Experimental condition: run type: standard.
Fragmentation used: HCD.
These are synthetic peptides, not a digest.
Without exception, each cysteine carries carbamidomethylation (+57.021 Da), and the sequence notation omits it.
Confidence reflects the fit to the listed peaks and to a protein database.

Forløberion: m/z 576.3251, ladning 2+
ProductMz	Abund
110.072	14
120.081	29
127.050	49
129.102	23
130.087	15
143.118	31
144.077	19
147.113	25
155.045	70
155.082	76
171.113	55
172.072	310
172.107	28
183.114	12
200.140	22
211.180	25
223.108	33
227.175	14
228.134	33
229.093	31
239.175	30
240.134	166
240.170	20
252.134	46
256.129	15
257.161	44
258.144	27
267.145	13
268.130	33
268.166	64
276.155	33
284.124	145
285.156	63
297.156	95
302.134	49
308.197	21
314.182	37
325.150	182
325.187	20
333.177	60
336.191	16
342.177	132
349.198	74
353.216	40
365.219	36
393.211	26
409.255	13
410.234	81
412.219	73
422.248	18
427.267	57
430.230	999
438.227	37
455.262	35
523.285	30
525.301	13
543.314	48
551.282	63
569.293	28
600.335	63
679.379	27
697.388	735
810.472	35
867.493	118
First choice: GNIGLPGLPGEK
Match probability: 99%
Modified residues: none | Calculated mass: 1150.6346 Da | Precursor error: +0.9 ppm | Backbone bonds with an ion: 10 of 11 | Residues whose order the peaks leave open: G1-N2
Ions assigned:
129.10 y(1)-H2O
130.09 y(1)-NH3
143.12 IG-CO internal
144.08 a(2)
147.11 y(1)
155.05 b(2)-NH3
155.08 PG internal
171.11 IG internal
172.07 b(2)
200.14 NI-CO internal
228.13 NI internal
257.16 a(3)
258.14 y(2)-H2O
267.15 b(3)-H2O
268.13 b(3)-NH3
268.17 GLP internal
276.16 y(2)
284.12 PGE internal
285.16 b(3)
314.18 a(4)
325.15 b(4)-NH3
325.19 GLPG internal
333.18 y(3)
342.18 b(4)
349.20 y(7)^2+
365.22 PGLP internal
412.22 y(4)-H2O
427.27 a(5)
430.23 y(4)
455.26 b(5)
525.30 y(5)-H2O
543.31 y(5)
551.28 PGLPGE internal
600.34 y(6)
679.38 y(7)-H2O
697.39 y(7)
810.47 y(8)
867.49 y(9)